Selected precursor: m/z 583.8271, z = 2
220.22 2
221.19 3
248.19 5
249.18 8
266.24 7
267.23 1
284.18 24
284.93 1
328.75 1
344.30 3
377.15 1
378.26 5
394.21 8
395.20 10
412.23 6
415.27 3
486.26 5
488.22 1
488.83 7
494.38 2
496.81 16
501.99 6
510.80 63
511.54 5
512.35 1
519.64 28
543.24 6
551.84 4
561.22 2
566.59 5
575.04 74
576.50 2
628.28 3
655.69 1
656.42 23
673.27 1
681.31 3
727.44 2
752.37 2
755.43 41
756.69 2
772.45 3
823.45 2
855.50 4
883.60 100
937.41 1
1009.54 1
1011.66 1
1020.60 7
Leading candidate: (tmt)-NAAGLVQHQ, 99%
Mods: a TMT 6/10/11-plex tag on the N-terminus | Molecular formula: C47[13C]4H84N15[15N]O15 | Theoretical neutral mass: 1165.6407 Da | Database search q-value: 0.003 | Precursor neutral mass: 1165.640 Da | Termini: one end was not made by the enzyme
Assigned peaks: 266.24 is y2-H2O; 284.18 is y2; 344.30 is b1; 394.21 is y3-H2O; 395.20 is y3-NH3; 412.23 is y3; 415.27 is b2; 486.26 is b3; 510.80 is b8++; 543.24 is b4; 575.04 is precursor-H2O++; 656.42 is b5; 681.31 is y6; 752.37 is y7; 755.43 is b6; 823.45 is y8; 855.50 is a7; 883.60 is b7; 1020.60 is b8

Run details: The sample was taken from Paratrimastix pyriformis. Sample details: material: cells; tmt channels: differential centrifugation subcellular fractions (LOPIT). Proteins were proteolysed with trypsin. How were the spectra acquired? On Orbitrap Fusion, using CID. Fragments were measured at unit resolution, so match them within 0.5 m/z.